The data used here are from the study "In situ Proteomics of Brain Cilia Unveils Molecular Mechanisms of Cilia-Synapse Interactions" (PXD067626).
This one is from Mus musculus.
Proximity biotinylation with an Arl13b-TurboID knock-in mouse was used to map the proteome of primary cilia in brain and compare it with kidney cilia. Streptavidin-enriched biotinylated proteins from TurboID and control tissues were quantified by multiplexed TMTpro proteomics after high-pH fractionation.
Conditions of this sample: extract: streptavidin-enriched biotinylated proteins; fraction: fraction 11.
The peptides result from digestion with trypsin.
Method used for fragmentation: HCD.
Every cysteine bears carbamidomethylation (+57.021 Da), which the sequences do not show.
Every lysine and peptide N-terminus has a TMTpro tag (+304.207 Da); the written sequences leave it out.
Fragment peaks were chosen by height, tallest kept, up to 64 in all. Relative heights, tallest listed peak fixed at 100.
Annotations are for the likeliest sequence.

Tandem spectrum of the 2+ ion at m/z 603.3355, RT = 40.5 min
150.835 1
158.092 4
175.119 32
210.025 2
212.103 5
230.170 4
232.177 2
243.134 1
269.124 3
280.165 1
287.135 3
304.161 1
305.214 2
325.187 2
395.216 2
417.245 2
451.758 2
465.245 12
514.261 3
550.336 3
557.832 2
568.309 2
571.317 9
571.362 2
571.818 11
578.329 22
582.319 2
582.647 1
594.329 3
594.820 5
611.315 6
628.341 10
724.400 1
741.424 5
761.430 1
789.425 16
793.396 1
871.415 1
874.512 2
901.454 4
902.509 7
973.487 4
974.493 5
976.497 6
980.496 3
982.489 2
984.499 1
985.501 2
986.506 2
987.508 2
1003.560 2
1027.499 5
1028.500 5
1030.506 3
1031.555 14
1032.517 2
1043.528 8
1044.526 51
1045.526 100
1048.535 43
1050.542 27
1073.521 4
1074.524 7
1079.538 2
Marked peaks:
m/z 175.119: y1+
m/z 304.161: y2+
m/z 417.245: y3+
m/z 628.341: y5+
m/z 741.424: y6+
m/z 465.245: b1+
m/z 578.329: b2+
m/z 789.425: b4+
m/z 902.509: b5+
m/z 1031.555: b6+
m/z 158.092: y1-NH3+
m/z 287.135: y2-NH3+
m/z 514.261: y4-NH3+
m/z 611.315: y5-NH3+
m/z 724.400: y6-NH3+
m/z 550.336: a2+
m/z 761.430: a4+
m/z 874.512: a5+
m/z 1003.560: a6+
m/z 594.329: precursor-H2O++
m/z 594.820: precursor-NH3++
m/z 325.187: LPN internal
m/z 305.214: intact tag
Proposed sequence: CLPNLER
Probability correct: 98%
Formula: C45[13C]7H89N13[15N]2O15S
Theoretical neutral mass: 1204.6559 Da
Precursor mass error: +0.5 ppm
Cleavages seen: 5 of 6
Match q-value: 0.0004
Taxon: Mus musculus
Measured neutral mass: 1204.656 Da
Order not shown by the fragments: P3-N4